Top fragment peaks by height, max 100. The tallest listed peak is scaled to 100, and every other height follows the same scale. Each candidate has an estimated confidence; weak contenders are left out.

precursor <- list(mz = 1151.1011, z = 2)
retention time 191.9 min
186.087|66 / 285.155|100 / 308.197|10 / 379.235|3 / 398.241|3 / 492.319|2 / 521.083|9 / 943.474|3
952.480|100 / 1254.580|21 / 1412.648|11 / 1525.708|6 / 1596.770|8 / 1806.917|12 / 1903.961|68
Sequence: GQVLPPIALGTPHVFYDYDAK
Certainty: high, 90%
Calculated monoisotopic mass: 2300.1841 Da
Precursor error: +1.5 ppm
Matched intensity: 97%
Cleavages seen: 7 of 20
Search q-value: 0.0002
Taxon: Pseudomonas putida
Observed mass: 2300.188 Da
Residues whose order the peaks leave open: G1-Q2, P6-I7, A8-L9, G10-T11, P12-K21
Fragment annotation: 1254.580 = y10, 1412.648 = y12, 1596.770 = y14, 1806.917 = y16, 1903.961 = y17, 952.480 = y17^2, 186.087 = b2, 285.155 = b3, 398.241 = b4, 943.474 = y17-18^2, 308.197 = internal LPP, 379.235 = internal PPIA, 492.319 = internal PPIAL

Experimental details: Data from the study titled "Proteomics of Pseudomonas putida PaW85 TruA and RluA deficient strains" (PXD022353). The analysed material came from Pseudomonas putida KT2440. Sample details: strain: PaW85 (KT2440 isogenic); material: whole cells; genotype: wild type; medium: M9 glucose + casamino acids; time: mid-log phase. Digested with trypsin. Spectra from LTQ Orbitrap XL.